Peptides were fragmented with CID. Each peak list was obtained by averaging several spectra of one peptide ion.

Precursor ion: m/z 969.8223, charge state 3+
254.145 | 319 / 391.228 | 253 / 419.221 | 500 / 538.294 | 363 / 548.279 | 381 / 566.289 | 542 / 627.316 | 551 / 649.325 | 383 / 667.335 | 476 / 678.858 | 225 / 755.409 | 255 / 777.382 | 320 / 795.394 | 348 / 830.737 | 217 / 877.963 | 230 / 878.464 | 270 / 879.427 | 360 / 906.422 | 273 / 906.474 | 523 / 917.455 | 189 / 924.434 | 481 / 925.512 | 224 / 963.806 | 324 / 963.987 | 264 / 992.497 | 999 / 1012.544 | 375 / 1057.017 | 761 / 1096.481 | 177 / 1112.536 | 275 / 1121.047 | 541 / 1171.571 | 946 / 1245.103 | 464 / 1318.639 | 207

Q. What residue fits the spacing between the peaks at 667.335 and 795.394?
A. That is a gap of 128.059, so it matches glutamine (Q) (residue mass 128.059).

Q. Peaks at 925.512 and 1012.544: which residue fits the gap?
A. The peaks are 87.032 apart, matching serine (S) with residue mass 87.032.

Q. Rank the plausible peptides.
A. GTIFFTQEGDGPTTVTGSVSGLKPGLHGF, 99%

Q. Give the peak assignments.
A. 627.32 = y6, 755.41 = y7, 925.51 = y9, 1012.54 = y10, 678.86 = y14++, 877.96 = y18++, 906.47 = y19++, 963.99 = y20++, 992.50 = y21++, 1057.02 = y22++, 1121.05 = y23++, 1171.57 = y24++, 1245.10 = y25++, 1318.64 = y26++, 879.43 = y26+++, 419.22 = b4, 566.29 = b5, 667.34 = b6, 795.39 = b7, 924.43 = b8, 1096.48 = b10, 1112.54 = y23-NH3++, 254.15 = b3-H2O, 548.28 = b5-H2O, 649.33 = b6-H2O, 777.38 = b7-H2O, 906.42 = b8-H2O, 391.23 = a4, 538.29 = a5, 963.81 = precursor-H2O+++, 878.46 = y18++ iso1